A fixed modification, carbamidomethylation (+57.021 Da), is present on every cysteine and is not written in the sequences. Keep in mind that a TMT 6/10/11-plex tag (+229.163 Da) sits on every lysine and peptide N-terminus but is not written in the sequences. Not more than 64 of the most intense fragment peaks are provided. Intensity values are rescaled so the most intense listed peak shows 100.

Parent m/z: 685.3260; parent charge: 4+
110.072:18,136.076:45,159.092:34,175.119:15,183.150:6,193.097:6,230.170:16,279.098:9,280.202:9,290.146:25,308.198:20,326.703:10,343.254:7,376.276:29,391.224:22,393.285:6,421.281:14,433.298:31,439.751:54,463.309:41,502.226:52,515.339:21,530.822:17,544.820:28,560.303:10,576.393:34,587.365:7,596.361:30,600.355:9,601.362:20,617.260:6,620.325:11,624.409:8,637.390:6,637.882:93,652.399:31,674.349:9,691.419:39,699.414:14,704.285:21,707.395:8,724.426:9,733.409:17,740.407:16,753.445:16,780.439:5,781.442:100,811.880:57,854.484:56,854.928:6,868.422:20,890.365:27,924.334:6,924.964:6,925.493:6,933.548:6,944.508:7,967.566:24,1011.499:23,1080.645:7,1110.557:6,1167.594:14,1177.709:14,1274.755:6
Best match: LQEVPHEGPMCDLLWSDPDDR (0.99)
Mods: only the fixed ones
Error: +2.6 ppm
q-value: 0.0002
Order not shown by the fragments: Q2-E3, V4-G8, P9-M10, C11-D12, S16-D17, P18-D19
Marked peaks: y1 (175.119) | y2 (290.146) | y4 (502.226) | y6 (704.285) | y7 (890.365) | b1 (343.254) | b3 (600.355) | b8++ (560.303) | b10++ (674.349) | b12++ (811.880) | b13++ (868.422) | b14++ (924.964) | H immonium (110.072) | W immonium (159.092) | tag ion (230.170)
Probably mixed in: LTAHEPPLLYDLSK [z=3] - y1 (376.276) | y2 (463.309) | b3 (515.339) | y3 (576.393) | b4 (652.399) | y4 (691.419) | b5 (781.442) | y5 (854.484) | y6 (967.566) | y7 (1080.645) | y8 (1177.709) | y9 (1274.755)

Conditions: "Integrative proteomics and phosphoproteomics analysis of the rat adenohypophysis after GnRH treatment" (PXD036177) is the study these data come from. The sample analysed here came from Rattus norvegicus. Sample conditions: material: adenohypophysis; multiplexed conditions: negative control and GnRH (gonadorelin) treated. Protease used: trypsin. Measured on Q Exactive HF (HCD).